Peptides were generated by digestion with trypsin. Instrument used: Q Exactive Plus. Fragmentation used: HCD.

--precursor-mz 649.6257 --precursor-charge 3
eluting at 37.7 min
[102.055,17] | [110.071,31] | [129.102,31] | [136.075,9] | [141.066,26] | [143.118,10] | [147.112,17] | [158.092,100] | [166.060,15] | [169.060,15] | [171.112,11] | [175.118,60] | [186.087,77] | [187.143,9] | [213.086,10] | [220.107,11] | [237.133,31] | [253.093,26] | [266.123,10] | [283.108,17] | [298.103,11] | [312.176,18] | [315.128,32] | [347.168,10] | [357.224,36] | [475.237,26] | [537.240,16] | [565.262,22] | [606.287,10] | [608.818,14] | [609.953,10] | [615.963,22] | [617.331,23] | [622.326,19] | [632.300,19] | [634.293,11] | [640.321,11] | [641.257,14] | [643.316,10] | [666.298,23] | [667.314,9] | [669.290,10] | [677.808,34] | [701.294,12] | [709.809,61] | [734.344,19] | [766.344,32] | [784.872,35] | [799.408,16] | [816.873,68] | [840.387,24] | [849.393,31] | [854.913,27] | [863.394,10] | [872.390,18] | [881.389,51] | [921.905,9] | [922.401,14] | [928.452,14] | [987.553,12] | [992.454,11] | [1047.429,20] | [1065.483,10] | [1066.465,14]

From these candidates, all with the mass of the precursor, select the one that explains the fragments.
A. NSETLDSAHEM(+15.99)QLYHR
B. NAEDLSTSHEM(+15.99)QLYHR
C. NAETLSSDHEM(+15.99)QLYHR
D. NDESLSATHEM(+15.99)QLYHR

(C)

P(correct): 99%
Annotated peaks:
a2 158.092
b2 186.087
y13 2+ 816.873
y11 2+ 709.809
y1 175.118
y14 2+ 881.389
y13-CH4SO 2+ 784.872
y11-CH4SO 2+ 677.808
y12 2+ 766.344
b3 315.128
imm(H) 110.071
y14-CH4SO 2+ 849.393
internal-DH 253.093
y3 475.237
y10 2+ 666.298
y8 2+ 565.262
y12-CH4SO 2+ 734.344
y2 312.176
y14-H2O 2+ 872.390
imm(E) 102.055
b2-NH3 169.060
y11-NH3 2+ 701.294
b3-NH3 298.103
y10-CH4SO 2+ 634.293
y7 992.454
imm(Y) 136.075